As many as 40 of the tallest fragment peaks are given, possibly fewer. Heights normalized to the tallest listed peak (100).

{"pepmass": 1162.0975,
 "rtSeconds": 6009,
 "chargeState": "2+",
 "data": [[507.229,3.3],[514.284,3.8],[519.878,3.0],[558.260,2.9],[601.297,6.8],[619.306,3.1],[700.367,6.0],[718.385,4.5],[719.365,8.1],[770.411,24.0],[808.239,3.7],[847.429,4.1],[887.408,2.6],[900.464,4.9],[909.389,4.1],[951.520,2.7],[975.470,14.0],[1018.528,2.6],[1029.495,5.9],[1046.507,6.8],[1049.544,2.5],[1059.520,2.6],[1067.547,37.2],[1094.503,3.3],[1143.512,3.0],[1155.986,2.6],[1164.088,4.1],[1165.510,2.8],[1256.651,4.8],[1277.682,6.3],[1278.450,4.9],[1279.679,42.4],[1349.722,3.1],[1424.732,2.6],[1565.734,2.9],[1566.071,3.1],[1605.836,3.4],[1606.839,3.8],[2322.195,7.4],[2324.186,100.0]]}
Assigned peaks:
y10 1067.55
y7 770.41
b9 975.47
b10 1046.51
b6-H2O 601.30
y12 1277.68
b7-H2O 700.37
b10-NH3 1029.50
b12 1256.65
b7 718.39
y15 isotope 1606.84
y15 1605.84
b6 619.31
b14 1424.73
y10-H2O 1049.54
Interpretation: GFEATLVQEAPIPAEPGALQER, 90%
PTMs: none; Calculated mass: 2322.1856 Da; Error: -2.2 ppm; Share of listed intensity explained: 37%; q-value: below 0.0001; Protein: Envoplakin (EVPL, Q92817); Residues: 650-671; Measured neutral mass: 2322.180 Da

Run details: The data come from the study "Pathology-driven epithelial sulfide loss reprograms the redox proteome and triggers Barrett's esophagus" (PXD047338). The sample material stems from Homo sapiens. Recorded for this sample: material: esophageal biopsy. Proteins were cut into peptides with trypsin. MS used: timsTOF Pro 2.